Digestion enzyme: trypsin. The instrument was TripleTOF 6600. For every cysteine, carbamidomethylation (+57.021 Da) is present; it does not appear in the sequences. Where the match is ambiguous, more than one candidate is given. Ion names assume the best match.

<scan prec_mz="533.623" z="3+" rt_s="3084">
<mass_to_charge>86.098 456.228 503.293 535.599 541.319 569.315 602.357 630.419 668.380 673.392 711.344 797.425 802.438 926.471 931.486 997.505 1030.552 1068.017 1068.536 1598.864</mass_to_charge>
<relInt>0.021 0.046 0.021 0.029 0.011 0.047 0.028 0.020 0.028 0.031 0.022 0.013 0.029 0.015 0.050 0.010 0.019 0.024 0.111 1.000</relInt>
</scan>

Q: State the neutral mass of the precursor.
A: Applying (m/z − 1.00728) × 3 yields 1597.847 Da.

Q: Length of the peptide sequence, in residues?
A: 14 residues in total.

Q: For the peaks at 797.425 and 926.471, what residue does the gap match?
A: Gap of 129.046 observed, consistent with residue mass 129.043 for glutamate (E).

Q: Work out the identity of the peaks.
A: y4 = 503.293; y5 = 602.357; y6 = 673.392; y7 = 802.438; y8 = 931.486; y9 = 1030.552; b4 = 456.228; b5 = 569.315; b6 = 668.380; b7 = 797.425; b8 = 926.471; b9 = 997.505; a5 = 541.319; prec = 1598.864; L/I immonium = 86.098

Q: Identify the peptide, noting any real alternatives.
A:
1. RGNQIVEEAVEKAR	very strong

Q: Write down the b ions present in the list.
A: b4, b5, b6, b7, b8 and b9.

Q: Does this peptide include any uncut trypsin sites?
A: 2; cleavage was missed after R1 and K12.

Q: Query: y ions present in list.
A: y4, y5, y6, y7, y8 and y9.